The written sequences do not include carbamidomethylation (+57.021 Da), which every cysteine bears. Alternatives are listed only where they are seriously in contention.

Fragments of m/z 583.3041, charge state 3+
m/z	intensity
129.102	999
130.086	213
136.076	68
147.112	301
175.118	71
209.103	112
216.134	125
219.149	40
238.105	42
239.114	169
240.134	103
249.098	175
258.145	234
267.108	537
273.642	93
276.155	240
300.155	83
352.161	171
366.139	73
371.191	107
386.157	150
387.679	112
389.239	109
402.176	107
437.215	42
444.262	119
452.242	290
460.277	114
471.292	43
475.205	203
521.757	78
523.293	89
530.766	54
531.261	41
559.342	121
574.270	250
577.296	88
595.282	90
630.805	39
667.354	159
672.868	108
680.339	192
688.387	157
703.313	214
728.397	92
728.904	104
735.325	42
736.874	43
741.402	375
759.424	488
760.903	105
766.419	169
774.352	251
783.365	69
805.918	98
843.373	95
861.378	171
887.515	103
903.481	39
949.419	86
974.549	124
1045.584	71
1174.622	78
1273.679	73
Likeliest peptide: HEHAVEASKAEVAIEK
Certainty: high, 99%
Modified residues: none; Chemical formula: C75H122N22O26; Monoisotopic mass: 1746.8901 Da; Intensity explained: 81%; Cleavages seen: 15 of 15; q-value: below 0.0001; Species: Nasonia vitripennis; Precursor neutral mass: 1746.890 Da; Order not shown by the fragments: none
Assigned peaks: 129.102 -> y1-H2O; 130.086 -> y1-NH3; 147.112 -> y1; 209.103 -> internal HA; 216.134 -> internal SK; 238.105 -> b4++; 239.114 -> a2; 249.098 -> b2-H2O; 258.145 -> y2-H2O; 267.108 -> b2; 276.155 -> y2; 300.155 -> internal AVE; 352.161 -> b6++; 371.191 -> internal AVEA; 386.157 -> b3-H2O; 387.679 -> b7++; 389.239 -> y3; 437.215 -> internal EHAV; 444.262 -> y8++; 460.277 -> y4; 475.205 -> b4; 521.757 -> b10-H2O++; 523.293 -> y10++; 530.766 -> b10++; 559.342 -> y5; 574.270 -> b5; 577.296 -> parent-H2O+++; 595.282 -> b11++; 672.868 -> y13++; 680.339 -> b13++; 688.387 -> y6; 703.313 -> b6; 736.874 -> b14++; 741.402 -> y14++; 759.424 -> y7; 774.352 -> b7; 805.918 -> y15++; 843.373 -> b8-H2O; 861.378 -> b8; 887.515 -> y8; 974.549 -> y9; 1045.584 -> y10; 1174.622 -> y11; 1273.679 -> y12

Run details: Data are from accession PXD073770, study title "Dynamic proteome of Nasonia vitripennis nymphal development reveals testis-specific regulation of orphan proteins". The sample under study is from Nasonia vitripennis. The digestion used trypsin. Recorded on Q Exactive HF.